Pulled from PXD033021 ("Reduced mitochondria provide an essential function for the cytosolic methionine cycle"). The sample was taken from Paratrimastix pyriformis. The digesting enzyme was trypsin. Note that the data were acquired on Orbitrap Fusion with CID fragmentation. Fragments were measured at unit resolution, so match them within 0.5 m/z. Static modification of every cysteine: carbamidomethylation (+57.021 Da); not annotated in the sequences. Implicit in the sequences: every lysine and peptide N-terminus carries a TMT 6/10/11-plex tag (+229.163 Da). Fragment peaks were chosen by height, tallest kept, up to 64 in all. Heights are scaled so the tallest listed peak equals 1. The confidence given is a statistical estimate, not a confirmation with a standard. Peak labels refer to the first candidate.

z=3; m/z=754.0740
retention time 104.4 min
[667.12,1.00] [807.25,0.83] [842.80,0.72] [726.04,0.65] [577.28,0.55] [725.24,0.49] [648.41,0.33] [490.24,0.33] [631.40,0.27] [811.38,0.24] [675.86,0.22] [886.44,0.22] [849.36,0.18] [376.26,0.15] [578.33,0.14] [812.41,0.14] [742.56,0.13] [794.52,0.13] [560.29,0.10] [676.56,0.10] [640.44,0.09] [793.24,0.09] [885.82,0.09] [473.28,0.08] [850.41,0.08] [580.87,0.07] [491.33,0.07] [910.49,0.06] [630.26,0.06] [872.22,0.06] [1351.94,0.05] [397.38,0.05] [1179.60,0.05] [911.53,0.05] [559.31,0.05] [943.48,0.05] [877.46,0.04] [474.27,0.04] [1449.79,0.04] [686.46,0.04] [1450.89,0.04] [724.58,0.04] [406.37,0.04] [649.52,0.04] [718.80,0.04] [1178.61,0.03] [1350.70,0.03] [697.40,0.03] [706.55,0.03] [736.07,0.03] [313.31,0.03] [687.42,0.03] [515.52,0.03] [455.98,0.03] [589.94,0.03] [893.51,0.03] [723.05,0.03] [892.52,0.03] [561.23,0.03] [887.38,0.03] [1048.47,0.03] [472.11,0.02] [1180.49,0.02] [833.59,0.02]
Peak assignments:
y1 376.26
y2 490.24
y3 577.28
y4 648.41
y5 811.38
y5(2+) 406.37
y6 910.49
y11(2+) 706.55
b4 686.46
b5 849.36
b8 1178.61
b8(2+) 589.94
b9(2+) 640.44
b10 1350.70
b10(2+) 675.86
b11 1449.79
b11(2+) 725.24
b12(2+) 807.25
b13(2+) 842.80
b14(2+) 886.44
y2-NH3 473.28
y3-H2O 559.31
y3-NH3 560.29
y4-H2O 630.26
y6-H2O 892.52
y6-NH3 893.51
y11-H2O(2+) 697.40
b8-H2O(2+) 580.87
b10-H2O(2+) 667.12
b9-H2O(2+) or y4-NH3 631.40
y3-NH3 13C 561.23
y3 13C 578.33
y4 13C 649.52
y5 13C 812.41
b5 13C 850.41
b11 13C 1450.89
Interpretation: LSQQYPTMTAVYASNK
How sure: 99%
PTMs: only the fixed ones | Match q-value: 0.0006 | Protein match: ATP-dependent RNA helicase of the SFI superfamily (PAPYR_5363, A0ABQ8ULL2) | Protein's organism: Paratrimastix pyriformis